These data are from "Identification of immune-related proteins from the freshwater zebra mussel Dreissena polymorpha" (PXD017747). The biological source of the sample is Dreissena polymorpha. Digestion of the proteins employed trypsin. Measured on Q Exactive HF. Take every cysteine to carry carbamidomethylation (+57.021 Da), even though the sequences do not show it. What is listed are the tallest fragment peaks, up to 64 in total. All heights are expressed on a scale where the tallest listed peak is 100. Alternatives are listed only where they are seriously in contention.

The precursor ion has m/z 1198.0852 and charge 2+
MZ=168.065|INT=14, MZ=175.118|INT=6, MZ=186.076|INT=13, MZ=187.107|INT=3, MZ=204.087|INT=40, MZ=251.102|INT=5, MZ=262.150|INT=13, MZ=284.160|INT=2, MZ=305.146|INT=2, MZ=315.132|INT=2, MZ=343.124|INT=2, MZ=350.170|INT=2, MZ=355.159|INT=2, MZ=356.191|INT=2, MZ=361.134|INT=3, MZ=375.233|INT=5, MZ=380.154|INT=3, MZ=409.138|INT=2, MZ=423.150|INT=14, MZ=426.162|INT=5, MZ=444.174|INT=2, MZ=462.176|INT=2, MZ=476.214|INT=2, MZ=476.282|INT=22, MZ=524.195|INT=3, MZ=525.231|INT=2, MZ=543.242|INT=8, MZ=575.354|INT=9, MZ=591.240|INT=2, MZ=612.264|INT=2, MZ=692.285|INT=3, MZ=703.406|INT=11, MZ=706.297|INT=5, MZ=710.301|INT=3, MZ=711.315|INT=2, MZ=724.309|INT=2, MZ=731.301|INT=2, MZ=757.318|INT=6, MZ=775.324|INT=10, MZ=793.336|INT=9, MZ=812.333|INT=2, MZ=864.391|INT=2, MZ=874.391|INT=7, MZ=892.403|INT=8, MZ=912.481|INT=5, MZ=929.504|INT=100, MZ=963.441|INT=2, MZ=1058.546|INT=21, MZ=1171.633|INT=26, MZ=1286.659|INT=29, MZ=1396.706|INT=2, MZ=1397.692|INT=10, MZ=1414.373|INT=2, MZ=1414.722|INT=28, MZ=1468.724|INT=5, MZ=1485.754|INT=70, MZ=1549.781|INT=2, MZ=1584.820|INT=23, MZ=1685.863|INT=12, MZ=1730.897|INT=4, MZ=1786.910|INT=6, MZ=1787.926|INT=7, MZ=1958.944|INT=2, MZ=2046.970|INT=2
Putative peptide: SVYSGDTTVAQDLEPEQVTISR
How sure: 99%
Error: +0.3 ppm
Bond coverage: 18 of 21
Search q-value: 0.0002
Protein match: Choice-of-anchor I domain-containing protein (DPMN_115196, A0A9D4KM07)
Taxon: Dreissena polymorpha
Order not shown by the fragments: S1-V2, G5-D6, P15-E16
Fragment assignments:
m/z 175.118: y1
m/z 187.107: b2
m/z 251.102: int(YS)
m/z 262.150: y2
m/z 315.132: int(AQD)
m/z 350.170: b3
m/z 355.159: int(PEQ)
m/z 361.134: int(SGDT)
m/z 375.233: y3
m/z 423.150: int(YSGD)
m/z 476.214: b5-18
m/z 476.282: y4
m/z 575.354: y5
m/z 591.240: b6-18
m/z 692.285: b7-18
m/z 703.406: y6
m/z 710.301: b7
m/z 793.336: b8-18
m/z 892.403: b9-18
m/z 912.481: y8-17
m/z 929.504: y8
m/z 963.441: b10-18
m/z 1058.546: y9
m/z 1171.633: y10
m/z 1286.659: y11
m/z 1396.706: y12-18
m/z 1397.692: y12-17
m/z 1414.722: y12
m/z 1468.724: y13-17
m/z 1485.754: y13
m/z 1584.820: y14
m/z 1685.863: y15
m/z 1786.910: y16
m/z 1787.926: y16 M+1
m/z 1958.944: y18